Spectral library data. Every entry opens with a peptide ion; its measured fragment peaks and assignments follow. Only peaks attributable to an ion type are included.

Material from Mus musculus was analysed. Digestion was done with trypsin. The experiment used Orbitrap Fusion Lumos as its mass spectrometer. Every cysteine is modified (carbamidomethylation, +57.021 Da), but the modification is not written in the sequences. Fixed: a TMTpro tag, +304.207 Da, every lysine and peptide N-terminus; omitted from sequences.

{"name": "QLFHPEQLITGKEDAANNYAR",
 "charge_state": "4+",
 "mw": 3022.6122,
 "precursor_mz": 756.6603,
 "msms": [[110.071,50,"immonium H"],[120.080,15,"immonium F"],[136.075,8,"immonium Y"],[175.118,18,"y(1)"],[199.107,15,"int. PE-CO"],[227.102,25,"int. PE"],[235.118,7,"int. HP"],[305.213,10,"tag ion"],[355.160,47,"int. PEQ"],[405.277,8,"a(1)"],[433.272,60,"b(1)"],[468.244,18,"int. PEQL"],[518.361,11,"a(2)"],[523.260,8,"y(4)"],[546.356,80,"b(2)"],[665.429,27,"a(3)"],[693.424,100,"b(3)"],[708.341,8,"y(6)"],[734.398,5,"int. GKED"],[762.356,5,"y(7)-NH3"],[779.377,68,"y(7)"],[802.487,39,"a(4)"],[830.482,59,"b(4)"],[894.403,16,"y(8)"],[1023.445,15,"y(9)"],[1028.582,7,"a(6)"],[1056.577,20,"b(6)"],[1156.640,10,"a(7)"],[1184.635,34,"b(7)"],[1269.725,6,"a(8)"],[1297.718,13,"b(8)"],[1512.768,20,"y(11)"],[1613.815,51,"y(12)"],[1726.900,28,"y(13)"],[1839.982,11,"y(14)"],[1968.042,11,"y(15)"],[2097.080,8,"y(16)"],[2176.115,6,"y(17)-H2O"],[2194.134,22,"y(17)"]]}
Assignment confidence: 99%